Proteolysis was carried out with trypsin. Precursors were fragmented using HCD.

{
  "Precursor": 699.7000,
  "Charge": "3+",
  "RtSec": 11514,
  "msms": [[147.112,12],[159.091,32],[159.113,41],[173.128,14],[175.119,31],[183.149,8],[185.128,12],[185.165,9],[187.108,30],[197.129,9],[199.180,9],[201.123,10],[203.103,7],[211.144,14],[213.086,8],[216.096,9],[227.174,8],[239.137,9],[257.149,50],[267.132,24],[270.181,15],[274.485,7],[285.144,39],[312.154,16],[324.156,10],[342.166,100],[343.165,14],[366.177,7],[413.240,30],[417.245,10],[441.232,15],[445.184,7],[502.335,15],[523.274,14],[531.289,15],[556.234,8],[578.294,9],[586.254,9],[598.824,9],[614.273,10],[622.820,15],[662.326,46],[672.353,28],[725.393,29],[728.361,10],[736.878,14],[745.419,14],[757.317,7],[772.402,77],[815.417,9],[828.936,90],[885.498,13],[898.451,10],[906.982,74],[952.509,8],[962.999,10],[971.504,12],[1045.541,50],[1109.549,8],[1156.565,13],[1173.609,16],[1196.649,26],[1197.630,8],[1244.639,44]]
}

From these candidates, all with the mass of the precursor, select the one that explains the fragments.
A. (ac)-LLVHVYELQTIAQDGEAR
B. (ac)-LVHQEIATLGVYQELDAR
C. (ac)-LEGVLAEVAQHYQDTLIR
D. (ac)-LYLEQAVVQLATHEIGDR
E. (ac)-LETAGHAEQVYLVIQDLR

C ((ac)-LEGVLAEVAQHYQDTLIR). b and y ions matched to peaks: 2 for A, 2 for B, 17 for C, 3 for D and 5 for E.

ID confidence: almost certain
Peak annotations:
* 175.12 = y1
* 502.34 = y4
* 745.42 = y6
* 1045.54 = y8
* 523.27 = y8^2
* 1173.61 = y9
* 1244.64 = y10
* 622.82 = y10^2
* 672.35 = y11^2
* 736.88 = y12^2
* 772.40 = y13^2
* 828.94 = y14^2
* 906.98 = y16^2
* 971.50 = y17^2
* 285.14 = b2
* 342.17 = b3
* 441.23 = b4
* 1156.57 = y9-NH3
* 578.29 = y9-H2O^2
* 728.36 = y12-NH3^2
* 963.00 = y17-NH3^2
* 267.13 = b2-H2O
* 324.16 = b3-H2O
* 257.15 = a2
* 413.24 = a4
* 185.13 = int(LA)
* 199.18 = int(LI-CO)
* 227.17 = int(LI)
* 270.18 = int(GVL)